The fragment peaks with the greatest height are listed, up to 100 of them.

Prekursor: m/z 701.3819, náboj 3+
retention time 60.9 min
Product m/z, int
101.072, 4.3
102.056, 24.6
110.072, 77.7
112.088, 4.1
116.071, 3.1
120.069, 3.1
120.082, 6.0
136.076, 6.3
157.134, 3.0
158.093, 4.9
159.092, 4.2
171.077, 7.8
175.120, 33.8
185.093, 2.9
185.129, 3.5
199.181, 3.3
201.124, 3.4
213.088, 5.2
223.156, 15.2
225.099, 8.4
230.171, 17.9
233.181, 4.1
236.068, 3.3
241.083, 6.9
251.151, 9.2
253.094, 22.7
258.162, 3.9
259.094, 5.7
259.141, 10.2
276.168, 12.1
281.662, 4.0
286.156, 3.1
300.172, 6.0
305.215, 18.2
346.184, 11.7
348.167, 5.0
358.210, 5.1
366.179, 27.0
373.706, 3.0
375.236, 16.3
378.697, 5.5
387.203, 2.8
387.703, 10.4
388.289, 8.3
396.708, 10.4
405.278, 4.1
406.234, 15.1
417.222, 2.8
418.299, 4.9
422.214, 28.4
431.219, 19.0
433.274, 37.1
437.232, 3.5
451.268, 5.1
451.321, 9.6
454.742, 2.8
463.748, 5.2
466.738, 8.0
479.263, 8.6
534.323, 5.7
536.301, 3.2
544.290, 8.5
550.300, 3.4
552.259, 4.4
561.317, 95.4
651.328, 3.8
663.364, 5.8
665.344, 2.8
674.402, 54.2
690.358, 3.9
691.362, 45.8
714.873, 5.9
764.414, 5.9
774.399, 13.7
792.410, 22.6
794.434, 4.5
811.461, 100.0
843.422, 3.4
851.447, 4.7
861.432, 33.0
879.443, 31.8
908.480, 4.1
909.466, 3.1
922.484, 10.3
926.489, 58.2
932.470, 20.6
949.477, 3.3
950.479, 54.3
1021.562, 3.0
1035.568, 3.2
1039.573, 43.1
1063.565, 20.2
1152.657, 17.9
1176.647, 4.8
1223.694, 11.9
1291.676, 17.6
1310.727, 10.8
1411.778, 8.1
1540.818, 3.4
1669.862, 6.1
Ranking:
  [+304.2071]-QEETSALLDHIWVTR 99%
Modified residues: a TMTpro tag on the N-terminus
Calculated monoisotopic mass: 2101.1129 Da
Precursor mass error: +5.2 ppm
Intensity explained: 84%
Bond coverage: 14 of 14
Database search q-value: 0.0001
From protein: Liprin-beta-2 (Ppfibp2, O35711)
Position in protein: 629-643
Protein's organism: Mus musculus
Observed mass: 2101.124 Da
Residues whose order the peaks leave open: none
Peak labels:
811.461: y6+
561.317: y4+
110.072: imm. H
926.489: y7+
950.479: b6+
674.402: y5+
691.362: b3+
1039.573: y8+
433.274: b1+
175.120: y1+
861.432: b5-H2O+
879.443: b5+
366.179: int(LDH)
102.056: imm. E
253.094: int(DH)
792.410: b4+
932.470: b6-H2O+
1063.565: b7+
305.215: tag ion
1152.657: y9+
1291.676: b9+
375.236: y3+
223.156: int(HI-CO)
406.234: y6++
774.399: b4-H2O+
276.168: y2+
1223.694: y10+
1310.727: y11+
922.484: a6+
259.141: y2-NH3+
251.151: int(HI)
479.263: int(LLDH)
544.290: y4-NH3+
225.099: int(DH-CO)
1411.778: y12+
241.083: int(EE-H2O)
1669.862: y14+
300.172: int(IW)
714.873: b10++
764.414: a4+
663.364: a3+
259.094: int(EE)
534.323: a2+
463.748: y7++
358.210: y3-NH3+
158.093: y1-NH3+
1176.647: b8+
851.447: a5+
794.434: y6-NH3+
552.259: int(DHIW)
101.072: imm. Q
159.092: imm. W
908.480: y7-H2O+
405.278: a1+
112.088: imm. R-NH3
258.162: int(WV-CO)
185.129: int(AL)
437.232: int(HIW)
201.124: int(VT)
1540.818: y13+
1035.568: a7+
536.301: int(HIWV)
286.156: int(WV)
909.466: y7-NH3+
1021.562: y8-H2O+
157.134: int(AL-CO)
387.203: int(WVT)
454.742: y7-H2O++

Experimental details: The sample was obtained from Mus musculus. Experimental condition: run type: fraction series; material: liver; fraction: 48. Cleavage enzyme: trypsin. Fragmentation: HCD; instrument: Orbitrap Exploris 480.